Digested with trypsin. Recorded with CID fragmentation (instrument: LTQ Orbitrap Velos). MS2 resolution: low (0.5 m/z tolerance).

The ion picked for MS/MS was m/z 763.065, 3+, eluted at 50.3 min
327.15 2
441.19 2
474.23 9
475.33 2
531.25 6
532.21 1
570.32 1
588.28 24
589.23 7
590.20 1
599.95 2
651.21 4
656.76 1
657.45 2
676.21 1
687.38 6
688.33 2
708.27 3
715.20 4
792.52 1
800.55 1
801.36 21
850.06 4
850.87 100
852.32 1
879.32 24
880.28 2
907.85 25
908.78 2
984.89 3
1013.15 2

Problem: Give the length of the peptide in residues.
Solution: The peptide is 18 residues long.

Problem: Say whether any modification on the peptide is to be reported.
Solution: Yes, this peptide carries a TMT 6/10/11-plex tag on the N-terminus and a TMT 6/10/11-plex tag on K1.

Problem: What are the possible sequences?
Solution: (tmt)-K(tmt)QLQEIDDTAVGGPGGDE
How sure: 99%

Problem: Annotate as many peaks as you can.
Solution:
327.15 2 n/a
441.19 2 n/a
474.23 9 y5
475.33 2 y5 isotope
531.25 6 y6
532.21 1 y6 isotope
570.32 1 n/a
588.28 24 y7
589.23 7 y7 isotope
590.20 1 n/a
599.95 2 n/a
651.21 4 n/a
656.76 1 n/a
657.45 2 n/a
676.21 1 n/a
687.38 6 y8
688.33 2 y8 isotope
708.27 3 n/a
715.20 4 b8^2
792.52 1 n/a
800.55 1 n/a
801.36 21 b10^2
850.06 4 n/a
850.87 100 b11^2
852.32 1 n/a
879.32 24 b12^2
880.28 2 n/a
907.85 25 b13^2
908.78 2 n/a
984.89 3 b15^2
1013.15 2 n/a

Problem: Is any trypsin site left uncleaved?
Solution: 1 altogether: after K1.